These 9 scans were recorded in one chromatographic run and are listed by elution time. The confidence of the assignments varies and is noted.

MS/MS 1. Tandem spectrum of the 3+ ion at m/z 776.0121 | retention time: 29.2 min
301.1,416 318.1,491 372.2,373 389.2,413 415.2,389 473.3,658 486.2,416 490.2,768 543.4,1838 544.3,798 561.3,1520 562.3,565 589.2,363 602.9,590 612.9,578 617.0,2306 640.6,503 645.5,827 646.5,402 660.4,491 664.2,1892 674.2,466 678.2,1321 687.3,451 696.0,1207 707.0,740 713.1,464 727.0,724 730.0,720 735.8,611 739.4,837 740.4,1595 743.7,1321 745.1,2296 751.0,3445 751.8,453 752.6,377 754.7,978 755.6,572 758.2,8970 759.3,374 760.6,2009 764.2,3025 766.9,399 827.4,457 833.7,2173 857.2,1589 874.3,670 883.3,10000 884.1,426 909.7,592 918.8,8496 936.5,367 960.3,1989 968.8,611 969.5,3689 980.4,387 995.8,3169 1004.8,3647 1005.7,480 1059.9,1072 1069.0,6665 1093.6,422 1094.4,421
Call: [+229.1629]-THEEEDDFGTM[+15.9949]QVATAQNG isolated at M+1, 0.85 or [+229.1629]-THEEEDDFGTM[+15.9949]Q[+0.9840]VATAQNG, 0.10
Calculated mass: 2324.0066 Da
Intensity explained: 49%
Bond coverage: 10 of 18
From protein: Serine/threonine/tyrosine-interacting protein (STYX, Q8WUJ0)
Residues: 205-223
Explained peaks (first sequence): 301.1 -> y3-NH3, 318.1 -> y3, 372.2 -> y4-NH3, 389.2 -> y4, 490.2 -> y5, 543.4 -> b7²⁺, 561.3 -> y6, 562.3 -> y6 isotope, 617.0 -> b8²⁺, 645.5 -> b9²⁺, 660.4 -> y7, 696.0 -> b10²⁺, 760.6 -> b11-H2O²⁺, 833.7 -> b12²⁺, 883.3 -> b13²⁺, 918.8 -> b14²⁺, 960.3 -> b15-H2O²⁺ or b15-NH3²⁺, 1004.8 -> b16²⁺, 1059.9 -> b17-NH3²⁺ or b17-H2O²⁺, 1069.0 -> b17²⁺, 1093.6 -> y11

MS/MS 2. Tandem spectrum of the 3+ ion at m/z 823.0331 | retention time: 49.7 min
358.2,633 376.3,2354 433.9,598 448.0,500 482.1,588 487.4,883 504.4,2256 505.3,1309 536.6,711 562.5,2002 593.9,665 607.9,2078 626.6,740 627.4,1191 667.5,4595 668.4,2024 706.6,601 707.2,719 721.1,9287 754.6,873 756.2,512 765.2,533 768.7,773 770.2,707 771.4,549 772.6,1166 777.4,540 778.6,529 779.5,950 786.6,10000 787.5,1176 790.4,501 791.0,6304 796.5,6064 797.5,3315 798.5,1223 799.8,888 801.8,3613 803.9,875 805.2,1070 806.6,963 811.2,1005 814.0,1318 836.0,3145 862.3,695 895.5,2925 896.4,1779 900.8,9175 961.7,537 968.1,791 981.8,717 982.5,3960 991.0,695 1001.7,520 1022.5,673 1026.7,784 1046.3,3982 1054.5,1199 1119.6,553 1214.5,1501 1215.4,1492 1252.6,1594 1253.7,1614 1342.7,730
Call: [+229.1629]-GHM[+15.9949]C[+57.0215]YC[+57.0215]C[+57.0215]PEMVEYQK[+229.1629] isolated at M+1, 0.99
Calculated mass: 2465.0712 Da
Intensity explained: 60%
Bond coverage: 8 of 14
From protein: Pogo transposable element with ZNF domain (POGZ, Q7Z3K3)
Residues: 392-406
Explained peaks: 358.2 -> y1-H2O, 376.3 -> y1, 487.4 -> y2-NH3, 504.4 -> y2, 607.9 -> b7²⁺, 667.5 -> y3, 668.4 -> y3 isotope, 721.1 -> b9²⁺, 777.4 -> b10-H2O²⁺, 779.5 -> y4-NH3, 786.6 -> b10²⁺, 796.5 -> y4, 797.5 -> y4 isotope, 836.0 -> b11²⁺, 895.5 -> y5, 896.4 -> y5 isotope, 900.8 -> b12²⁺, 1026.7 -> y6, 1046.3 -> b14²⁺, 1054.5 -> b6, 1214.5 -> b7, 1252.6 -> y8

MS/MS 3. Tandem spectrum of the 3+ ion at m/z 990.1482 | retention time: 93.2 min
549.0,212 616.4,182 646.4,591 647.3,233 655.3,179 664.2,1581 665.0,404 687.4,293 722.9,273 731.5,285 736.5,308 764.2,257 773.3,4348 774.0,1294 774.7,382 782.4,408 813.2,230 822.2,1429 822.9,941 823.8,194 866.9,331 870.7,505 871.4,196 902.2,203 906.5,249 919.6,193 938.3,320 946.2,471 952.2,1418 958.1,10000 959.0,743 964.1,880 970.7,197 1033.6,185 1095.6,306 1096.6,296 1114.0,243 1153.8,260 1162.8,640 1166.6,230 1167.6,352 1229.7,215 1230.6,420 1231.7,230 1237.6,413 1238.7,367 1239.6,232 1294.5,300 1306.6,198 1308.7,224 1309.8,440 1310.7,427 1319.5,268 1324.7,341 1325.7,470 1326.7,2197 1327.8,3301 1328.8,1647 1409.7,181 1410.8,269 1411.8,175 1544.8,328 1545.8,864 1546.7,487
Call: [+229.1629]-GSTSSSPYVAASHT[+79.9663]PPINGSDSILGTR, 0.85
Calculated mass: 2967.4178 Da
Intensity explained: 34%
Bond coverage: 9 of 26
From protein: Transcription factor 12 (TCF12, Q99081)
Residues: 300-326
Explained peaks: 646.4 -> y6, 647.3 -> y6 isotope, 664.2 -> y13²⁺, 731.5 -> b13²⁺, 736.5 -> b6, 773.3 -> b14-H3PO4²⁺, 774.0 -> y15-H3PO4²⁺, 822.2 -> b14²⁺, 822.9 -> y15²⁺, 902.2 -> y17²⁺, 1095.6 -> b9, 1166.6 -> b10, 1229.7 -> y12, 1237.6 -> b11, 1238.7 -> b11 isotope, 1324.7 -> b12, 1326.7 -> y13, 1409.7 -> y14-H3PO4, 1544.8 -> b14-H3PO4

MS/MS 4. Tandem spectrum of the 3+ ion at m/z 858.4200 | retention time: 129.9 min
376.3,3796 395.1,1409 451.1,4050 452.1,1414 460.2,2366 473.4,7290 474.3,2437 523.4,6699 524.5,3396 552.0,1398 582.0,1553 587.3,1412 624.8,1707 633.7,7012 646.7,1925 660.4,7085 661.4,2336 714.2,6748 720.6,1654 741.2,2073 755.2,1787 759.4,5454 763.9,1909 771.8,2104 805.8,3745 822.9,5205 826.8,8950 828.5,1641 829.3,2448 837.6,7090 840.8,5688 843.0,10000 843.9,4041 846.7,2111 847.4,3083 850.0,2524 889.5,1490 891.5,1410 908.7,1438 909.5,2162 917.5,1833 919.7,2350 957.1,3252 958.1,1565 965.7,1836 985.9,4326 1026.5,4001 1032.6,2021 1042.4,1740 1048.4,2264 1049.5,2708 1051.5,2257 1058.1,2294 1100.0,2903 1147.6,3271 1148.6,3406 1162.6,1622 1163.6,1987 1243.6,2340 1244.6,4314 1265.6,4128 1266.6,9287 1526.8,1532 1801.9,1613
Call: [+229.1629]-DDTVVC[+57.0215]LDTYNC[+57.0215]DLHFK[+229.1629], 0.99
Calculated mass: 2572.2344 Da
Intensity explained: 22%
Bond coverage: 8 of 16
From protein: Heterogeneous nuclear ribonucleoprotein U (HNRNPU, Q00839)
Residues: 284-300
Specificity: one end was not made by the enzyme
Explained peaks: 376.3 -> y1, 460.2 -> b2, 523.4 -> y2, 582.0 -> y7²⁺, 624.8 -> b9²⁺, 660.4 -> y3 or b4, 714.2 -> y9²⁺, 759.4 -> b5, 771.8 -> y10²⁺, 891.5 -> a6, 1032.6 -> b7, 1147.6 -> b8, 1162.6 -> y7

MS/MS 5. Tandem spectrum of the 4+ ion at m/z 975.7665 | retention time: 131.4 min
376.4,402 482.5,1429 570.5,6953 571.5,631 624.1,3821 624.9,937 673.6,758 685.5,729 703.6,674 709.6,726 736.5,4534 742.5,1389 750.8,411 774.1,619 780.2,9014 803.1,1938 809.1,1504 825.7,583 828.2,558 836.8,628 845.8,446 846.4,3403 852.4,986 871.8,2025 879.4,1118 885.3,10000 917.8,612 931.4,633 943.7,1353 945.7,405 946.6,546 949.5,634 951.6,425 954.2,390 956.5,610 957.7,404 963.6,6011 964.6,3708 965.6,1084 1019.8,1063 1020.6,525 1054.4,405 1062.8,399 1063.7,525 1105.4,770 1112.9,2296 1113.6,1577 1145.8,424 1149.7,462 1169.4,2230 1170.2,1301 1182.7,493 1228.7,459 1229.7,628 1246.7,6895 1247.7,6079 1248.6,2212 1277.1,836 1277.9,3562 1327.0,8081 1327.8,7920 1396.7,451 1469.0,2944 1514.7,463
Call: [+229.1629]-VSGPDPK[+229.1629]PGSNC[+57.0215]SPAQSVLSEVPSVPTNGM[+15.9949]AK[+229.1629] isolated at M+2, 0.70 or [+229.1629]-VSGPDPK[+229.1629]PGSN[+0.9840]C[+57.0215]SPAQSVLSEVPSVPTNGM[+15.9949]AK[+229.1629] isolated at M+1, 0.15
From protein: Ubiquitin-like modifier-activating enzyme 1 (UBA1, P22314)
Residues: 12-43
Explained peaks (first sequence): 376.4 -> y1, 482.5 -> y7²⁺, 570.5 -> b4 or b7²⁺, 624.1 -> y10²⁺, 673.6 -> y11²⁺, 685.5 -> b5, 828.2 -> b12²⁺, 871.8 -> b13²⁺, 945.7 -> y7-H2O, 963.6 -> y7, 964.6 -> y7 isotope, 1019.8 -> b16²⁺, 1062.8 -> y8, 1112.9 -> b18²⁺, 1113.6 -> y20-H2O²⁺, 1149.7 -> y9, 1169.4 -> b19²⁺, 1228.7 -> y10-H2O, 1229.7 -> y10-NH3, 1246.7 -> y10, 1247.7 -> y10 isotope, 1277.1 -> b21²⁺, 1327.0 -> b22²⁺

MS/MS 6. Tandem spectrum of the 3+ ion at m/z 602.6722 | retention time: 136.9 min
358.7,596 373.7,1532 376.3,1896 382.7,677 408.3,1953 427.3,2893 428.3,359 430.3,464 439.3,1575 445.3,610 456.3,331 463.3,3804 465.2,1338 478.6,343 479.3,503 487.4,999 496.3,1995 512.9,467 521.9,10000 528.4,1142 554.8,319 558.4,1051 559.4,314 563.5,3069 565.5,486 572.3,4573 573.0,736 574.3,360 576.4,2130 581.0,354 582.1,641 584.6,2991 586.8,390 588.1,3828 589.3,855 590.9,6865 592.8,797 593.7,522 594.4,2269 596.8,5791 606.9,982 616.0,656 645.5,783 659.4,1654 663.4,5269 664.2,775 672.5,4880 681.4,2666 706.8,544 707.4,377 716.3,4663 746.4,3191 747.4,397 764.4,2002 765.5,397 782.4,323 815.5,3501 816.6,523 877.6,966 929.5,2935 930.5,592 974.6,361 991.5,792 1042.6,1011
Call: [+229.1629]-NLAMGVNLTS[-18.0106]MSK[+229.1629], 0.50 or [+229.1629]-NLAMGVNLTSMS[-18.0106]K[+229.1629], 0.25 or [+229.1629]-NLAMGVNLT[-18.0106]SMSK[+229.1629], 0.10
From protein: Proliferating cell nuclear antigen (PCNA, P12004)
Residues: 65-77
Explained peaks (first sequence): 376.3 -> y1, 382.7 -> y5²⁺, 408.3 -> b6²⁺, 439.3 -> y6²⁺ or b2-H2O, 445.3 -> y2-H2O, 456.3 -> b7-H2O²⁺, 463.3 -> y2, 465.2 -> b7²⁺, 487.4 -> y7-H2O²⁺, 496.3 -> y7²⁺, 521.9 -> b8²⁺, 528.4 -> b3, 563.5 -> b9-H2O²⁺, 572.3 -> b9²⁺, 574.3 -> y9²⁺, 576.4 -> y3-H2O, 594.4 -> y3, 596.8 -> parent-H2O³⁺, 606.9 -> b10²⁺, 645.5 -> y4-H2O, 659.4 -> b4, 663.4 -> y4, 664.2 -> y4 isotope, 672.5 -> b11²⁺, 706.8 -> b12-H2O²⁺, 716.3 -> b12²⁺ or b5, 746.4 -> y5-H2O, 764.4 -> y5, 765.5 -> y5 isotope, 815.5 -> b6, 816.6 -> b6 isotope, 877.6 -> y6, 929.5 -> b7, 930.5 -> b7 isotope, 991.5 -> y7, 1042.6 -> b8

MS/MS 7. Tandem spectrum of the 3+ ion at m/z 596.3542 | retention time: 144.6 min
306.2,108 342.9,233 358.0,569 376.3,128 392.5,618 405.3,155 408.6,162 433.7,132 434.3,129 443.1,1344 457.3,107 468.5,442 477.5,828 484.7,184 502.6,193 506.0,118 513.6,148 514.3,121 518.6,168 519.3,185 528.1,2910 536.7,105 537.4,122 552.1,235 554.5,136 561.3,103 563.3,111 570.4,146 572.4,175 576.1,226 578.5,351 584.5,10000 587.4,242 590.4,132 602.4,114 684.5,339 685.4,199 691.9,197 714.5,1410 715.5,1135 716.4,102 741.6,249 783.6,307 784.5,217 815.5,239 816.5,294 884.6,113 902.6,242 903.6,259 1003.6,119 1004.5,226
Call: [+229.1629]-LNVQVTSTPVIVMR isolated at M+1, 0.99
Calculated mass: 1785.0385 Da
Intensity explained: 32%
Bond coverage: 5 of 13
From protein: PAS domain-containing serine/threonine-protein kinase (PASK, Q96RG2)
Residues: 867-880
Explained peaks: 358.0 -> y6²⁺, 443.1 -> y8-H2O²⁺ or b6²⁺, 477.5 -> b7-H2O²⁺, 528.1 -> b8-H2O²⁺, 552.1 -> y10²⁺, 684.5 -> b4, 685.4 -> b4 isotope, 714.5 -> y6, 783.6 -> b5, 815.5 -> y7, 902.6 -> y8

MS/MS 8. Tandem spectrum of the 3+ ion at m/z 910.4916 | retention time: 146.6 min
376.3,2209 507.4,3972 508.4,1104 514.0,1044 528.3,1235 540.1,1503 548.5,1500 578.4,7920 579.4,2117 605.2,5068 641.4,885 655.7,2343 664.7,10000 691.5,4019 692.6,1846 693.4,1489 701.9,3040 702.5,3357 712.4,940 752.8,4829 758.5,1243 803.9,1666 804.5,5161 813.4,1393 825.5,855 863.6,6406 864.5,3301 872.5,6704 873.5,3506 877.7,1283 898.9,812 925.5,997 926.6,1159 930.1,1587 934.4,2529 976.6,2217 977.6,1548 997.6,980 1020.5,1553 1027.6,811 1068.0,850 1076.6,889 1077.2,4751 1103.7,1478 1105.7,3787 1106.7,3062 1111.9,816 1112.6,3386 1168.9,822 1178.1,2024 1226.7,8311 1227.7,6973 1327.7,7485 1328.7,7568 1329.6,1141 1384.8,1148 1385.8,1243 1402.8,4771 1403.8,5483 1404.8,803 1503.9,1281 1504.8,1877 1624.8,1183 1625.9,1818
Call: [+229.1629]-SNVNNNPGSITPTVELN[+0.9840]GLAMK[+229.1629], 0.95
Calculated mass: 2728.4471 Da
Intensity explained: 68%
Bond coverage: 12 of 21
From protein: Double-stranded RNA-binding protein Staufen homolog 2 (STAU2, Q9NUL3)
Residues: 85-106
Explained peaks: 376.3 -> y1, 507.4 -> y2, 508.4 -> y2 isotope, 514.0 -> b8²⁺, 578.4 -> y3, 579.4 -> y3 isotope, 664.7 -> b11²⁺, 691.5 -> y4, 692.6 -> y4 isotope, 701.9 -> y11²⁺, 752.8 -> y12²⁺, 758.5 -> b5, 813.4 -> b14²⁺, 863.6 -> y6, 864.5 -> y6 isotope, 872.5 -> b6, 873.5 -> b6 isotope, 877.7 -> b15²⁺, 934.4 -> b16²⁺, 976.6 -> y7, 977.6 -> y7 isotope, 1020.5 -> b18²⁺, 1076.6 -> b19²⁺, 1105.7 -> y8, 1106.7 -> y8 isotope, 1168.9 -> b21-H2O²⁺, 1226.7 -> b10, 1227.7 -> b10 isotope, 1327.7 -> b11, 1328.7 -> b11 isotope, 1384.8 -> y11-H2O, 1385.8 -> y11-NH3, 1402.8 -> y11, 1503.9 -> y12, 1624.8 -> b14

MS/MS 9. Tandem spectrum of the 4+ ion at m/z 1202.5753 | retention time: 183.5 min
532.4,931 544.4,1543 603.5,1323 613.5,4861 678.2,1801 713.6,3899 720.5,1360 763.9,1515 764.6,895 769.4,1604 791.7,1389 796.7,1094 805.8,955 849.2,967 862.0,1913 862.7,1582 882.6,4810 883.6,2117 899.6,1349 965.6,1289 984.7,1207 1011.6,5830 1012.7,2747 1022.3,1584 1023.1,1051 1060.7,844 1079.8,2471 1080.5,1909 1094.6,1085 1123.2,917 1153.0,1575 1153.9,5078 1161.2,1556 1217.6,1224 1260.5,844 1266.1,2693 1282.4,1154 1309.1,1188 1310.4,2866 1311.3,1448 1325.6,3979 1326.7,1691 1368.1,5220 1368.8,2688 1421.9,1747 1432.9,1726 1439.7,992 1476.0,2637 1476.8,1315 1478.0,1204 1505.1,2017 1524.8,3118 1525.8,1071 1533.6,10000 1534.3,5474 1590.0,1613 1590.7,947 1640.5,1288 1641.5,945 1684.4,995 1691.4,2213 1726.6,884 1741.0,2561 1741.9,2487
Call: [+229.1629]-LSNPQIEWQNSTIDSEDGEQFDN[+0.9840]MTDGVAEPMHGSLAGVK[+229.1629] isolated at M+1, 0.35 or [+229.1629]-LSNPQIEWQNSTIDSEDGEQFDNMTDGVAEPMHGSLAGVK[+229.1629] isolated at M+2, 0.25 or [+229.1629]-LSNPQIEWQNSTIDSEDGEQ[+0.9840]FDNMTDGVAEPMHGSLAGVK[+229.1629] isolated at M+1, 0.20 or [+229.1629]-LSNPQIEWQN[+0.9840]STIDSEDGEQFDNMTDGVAEPMHGSLAGVK[+229.1629] isolated at M+1, 0.05
From protein: Activity-dependent neuroprotector homeobox protein (ADNP, Q9H2P0)
Residues: 1057-1096
Explained peaks (first sequence): 532.4 -> y3, 544.4 -> b3, 603.5 -> y4, 613.5 -> y10²⁺, 713.6 -> y12²⁺, 769.4 -> b5, 791.7 -> y14²⁺, 849.2 -> y15²⁺ or y22-H2O³⁺, 882.6 -> b6, 883.6 -> b6 isotope, 899.6 -> y16²⁺, 984.7 -> y26³⁺, 1011.6 -> b7, 1012.7 -> b7 isotope, 1060.7 -> y28³⁺, 1153.9 -> y20²⁺, 1217.6 -> y21²⁺, 1266.1 -> y33³⁺, 1282.4 -> y22²⁺, 1309.1 -> y34³⁺, 1325.6 -> b9, 1326.7 -> b9 isotope, 1368.1 -> y24²⁺, 1421.9 -> y37³⁺ or b10-H2O, 1432.9 -> y25²⁺, 1439.7 -> b10 or b23²⁺, 1505.1 -> b24²⁺, 1524.8 -> y13, 1525.8 -> y13 isotope, 1533.6 -> y27²⁺, 1684.4 -> y30²⁺, 1691.4 -> b28²⁺, 1741.0 -> b13, 1741.9 -> b13 isotope

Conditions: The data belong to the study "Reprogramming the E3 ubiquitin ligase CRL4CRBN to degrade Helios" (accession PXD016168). The sample under study is from Homo sapiens. The study develops small-molecule molecular glues that reprogram the CRL4-CRBN E3 ligase to degrade the Treg transcription factor Helios. Global proteomics in Jurkat cells treated with DMSO (triplicate) or 1 µM of compound ALV1 or ALV2 for 4 hours assesses degradation selectivity, with all conditions multiplexed in one TMT 11-plex pool analysed as 24 fractions. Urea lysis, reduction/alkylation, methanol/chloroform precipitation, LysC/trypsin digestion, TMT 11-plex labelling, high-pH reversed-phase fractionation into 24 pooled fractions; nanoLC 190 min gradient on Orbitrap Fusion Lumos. Sample details: run type: fraction series; strain: Jurkat; material: cells; health: T-cell acute lymphoblastic leukemia cell line; time: 4 hours; tmt channels: vehicle (DMSO) x3, ALV1 1 µM, ALV2 1 µM; fraction: 9. The digestion used trypsin. Measured on Orbitrap Fusion Lumos (CID). MS2 resolution: low (0.5 m/z tolerance).